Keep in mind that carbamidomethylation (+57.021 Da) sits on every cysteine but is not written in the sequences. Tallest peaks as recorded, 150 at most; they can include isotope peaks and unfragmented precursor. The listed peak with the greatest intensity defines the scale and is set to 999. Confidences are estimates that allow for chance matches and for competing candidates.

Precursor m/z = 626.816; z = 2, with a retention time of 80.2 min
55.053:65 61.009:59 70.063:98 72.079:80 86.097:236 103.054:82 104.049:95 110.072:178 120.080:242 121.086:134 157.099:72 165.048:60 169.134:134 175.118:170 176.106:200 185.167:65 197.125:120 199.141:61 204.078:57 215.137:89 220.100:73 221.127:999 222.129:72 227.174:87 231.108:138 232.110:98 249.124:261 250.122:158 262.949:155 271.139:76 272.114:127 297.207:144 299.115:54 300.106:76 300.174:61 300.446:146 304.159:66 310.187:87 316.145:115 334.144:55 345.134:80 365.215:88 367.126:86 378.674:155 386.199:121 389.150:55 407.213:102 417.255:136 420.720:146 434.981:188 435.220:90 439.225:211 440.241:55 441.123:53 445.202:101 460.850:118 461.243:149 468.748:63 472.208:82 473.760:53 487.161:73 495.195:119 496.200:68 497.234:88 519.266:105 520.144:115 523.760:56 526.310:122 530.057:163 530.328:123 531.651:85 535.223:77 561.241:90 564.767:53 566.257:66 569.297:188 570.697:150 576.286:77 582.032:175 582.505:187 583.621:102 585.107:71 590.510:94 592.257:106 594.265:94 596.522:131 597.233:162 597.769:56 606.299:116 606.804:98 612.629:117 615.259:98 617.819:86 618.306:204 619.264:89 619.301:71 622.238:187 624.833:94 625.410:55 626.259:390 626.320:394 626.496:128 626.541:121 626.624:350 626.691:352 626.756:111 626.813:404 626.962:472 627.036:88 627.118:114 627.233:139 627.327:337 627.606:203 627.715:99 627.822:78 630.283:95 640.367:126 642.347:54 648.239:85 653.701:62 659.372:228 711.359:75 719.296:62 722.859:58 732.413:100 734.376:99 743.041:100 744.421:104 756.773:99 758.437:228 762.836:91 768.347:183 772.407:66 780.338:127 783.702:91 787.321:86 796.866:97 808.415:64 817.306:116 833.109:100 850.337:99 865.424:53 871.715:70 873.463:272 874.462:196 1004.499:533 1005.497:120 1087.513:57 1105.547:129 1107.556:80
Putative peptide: FTMDVELLER (near certain, 99%)
PTMs: none
Intensity explained: 27%
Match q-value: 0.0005
Protein match: Translation initiation factor 2 subunit gamma (eif2G, I3R625)
Measured neutral mass: 1251.617 Da
Order not fixed by the main ion series: none
Fragment annotation:
Imm-V 72.079
Imm-L/I 86.097
Imm-M 104.049
Imm-F 120.080
y1 175.118
a2 221.127
a2 isotope 222.129
b2-H2O 231.108
b2 249.124
y2 304.159
b4 495.195
b4 isotope 496.200
y4 530.328
b5 594.265
precursor-H2O++ 617.819
precursor-NH3++ 618.306
precursor++ 626.813
y5-NH3 642.347
y5 659.372
y6 758.437
y7 873.463
y7 isotope 874.462
y8 1004.499
y8 isotope 1005.497
y9 1105.547

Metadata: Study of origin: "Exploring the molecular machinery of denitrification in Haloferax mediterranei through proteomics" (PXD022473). Species sampled: Haloferax mediterranei ATCC 33500. The sample: strain: R-4 (ATCC 33500); material: membrane fraction (detergent micelles); genotype: wild type; treatment: anaerobic with 50 mM nitrate (denitrifying); time: 6 days anaerobic incubation; medium: 20% salt water with 0.5% yeast extract; extract: Triton X-100 solubilised membrane proteins; method: reversed-phase peptide LC, positive ESI QTOF, Auto MS/MS. Proteins were digested with trypsin. Fragmentation was done with CID.